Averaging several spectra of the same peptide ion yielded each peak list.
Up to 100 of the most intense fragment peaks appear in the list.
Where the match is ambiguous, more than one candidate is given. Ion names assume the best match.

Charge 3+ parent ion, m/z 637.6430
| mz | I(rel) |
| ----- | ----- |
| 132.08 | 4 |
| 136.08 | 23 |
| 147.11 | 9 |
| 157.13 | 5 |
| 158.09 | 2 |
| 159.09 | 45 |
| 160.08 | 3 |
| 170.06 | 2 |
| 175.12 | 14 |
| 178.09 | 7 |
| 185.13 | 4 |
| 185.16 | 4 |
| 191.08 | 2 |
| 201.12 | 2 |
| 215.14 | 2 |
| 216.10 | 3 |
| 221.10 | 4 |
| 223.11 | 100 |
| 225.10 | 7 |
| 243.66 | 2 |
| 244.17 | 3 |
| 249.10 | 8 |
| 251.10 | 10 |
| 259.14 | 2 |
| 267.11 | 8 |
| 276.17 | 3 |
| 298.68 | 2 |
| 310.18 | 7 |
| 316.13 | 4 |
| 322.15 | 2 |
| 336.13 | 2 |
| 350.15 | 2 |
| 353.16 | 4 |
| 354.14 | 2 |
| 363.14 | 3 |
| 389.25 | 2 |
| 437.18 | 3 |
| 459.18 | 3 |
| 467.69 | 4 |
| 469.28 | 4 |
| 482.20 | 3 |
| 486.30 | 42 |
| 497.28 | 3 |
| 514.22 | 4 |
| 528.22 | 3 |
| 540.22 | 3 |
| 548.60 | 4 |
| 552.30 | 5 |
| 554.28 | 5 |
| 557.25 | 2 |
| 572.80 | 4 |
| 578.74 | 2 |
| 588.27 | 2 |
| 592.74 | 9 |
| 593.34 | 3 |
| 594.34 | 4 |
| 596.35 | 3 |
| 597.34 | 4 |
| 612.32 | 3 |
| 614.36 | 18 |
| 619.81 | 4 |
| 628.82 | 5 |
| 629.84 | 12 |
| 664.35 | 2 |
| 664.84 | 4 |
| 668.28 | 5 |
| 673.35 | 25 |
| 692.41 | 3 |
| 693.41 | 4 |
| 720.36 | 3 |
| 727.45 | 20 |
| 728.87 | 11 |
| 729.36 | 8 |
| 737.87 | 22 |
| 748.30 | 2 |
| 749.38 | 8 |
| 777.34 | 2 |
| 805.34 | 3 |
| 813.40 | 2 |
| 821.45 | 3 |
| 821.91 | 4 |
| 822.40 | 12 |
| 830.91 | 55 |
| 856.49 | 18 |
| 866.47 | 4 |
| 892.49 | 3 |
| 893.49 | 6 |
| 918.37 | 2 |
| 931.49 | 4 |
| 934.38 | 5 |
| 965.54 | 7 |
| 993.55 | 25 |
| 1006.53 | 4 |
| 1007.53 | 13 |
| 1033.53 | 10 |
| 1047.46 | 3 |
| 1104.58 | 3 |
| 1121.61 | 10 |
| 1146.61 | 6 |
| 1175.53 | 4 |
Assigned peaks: 175.12 = y(1) +R, 276.17 = y(2) +T, 389.25 = y(3) +L, 486.30 = y(4) +P, 243.66 = y(4)^2+, 614.36 = y(5) +Q, 727.45 = y(6) +I, 856.49 = y(7) +E, 993.55 = y(8) +H, 497.28 = y(8)^2+, 1121.61 = y(9) +Q, 629.84 = y(10)^2+ +H, 673.35 = y(11)^2+ +S, 737.87 = y(12)^2+ +E, 830.91 = y(13)^2+ +W, 554.28 = y(13)^3+, 251.10 = b(2) +SY, 437.18 = b(3) +W, 918.37 = b(7), 528.22 = b(8)^2+ +H, 592.74 = b(9)^2+ +E, 158.09 = y(1)-NH3, 259.14 = y(2)-NH3, 469.28 = y(4)-NH3, 596.35 = y(5)-H2O, 597.34 = y(5)-NH3, 298.68 = y(5)-H2O^2+, 1104.58 = y(9)-NH3, 552.30 = y(9)-H2O^2+, 664.35 = y(11)-H2O^2+, 664.84 = y(11)-NH3^2+, 728.87 = y(12)-H2O^2+, 729.36 = y(12)-NH3^2+, 821.91 = y(13)-H2O^2+, 822.40 = y(13)-NH3^2+, 223.11 = a(2), 215.14 = internal LT, 225.10 = internal SH, 249.10 = internal HE-H2O, 267.11 = internal HE, 316.13 = internal WE, 322.15 = internal YW-CO, 336.13 = internal ESH-H2O, 350.15 = internal YW, 353.16 = internal SHQ, 354.14 = internal ESH, 482.20 = internal ESHQ, 540.22 = internal WESH, 136.08 = imm. Y, 159.09 = imm. W
Candidate peptides:
- SYWESHQHEIQPLTR (prob. 0.99)
Theoretical neutral mass: 1909.9071 Da; Share of listed intensity explained: 73%; Source protein: DNA-binding transcriptional repressor YiaJ (yiaJ, P37671); Position in protein: 174-188; Species: Escherichia coli; Order not shown by the fragments: S1-Y2

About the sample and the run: The analysed material came from Escherichia coli. Fragmented using HCD.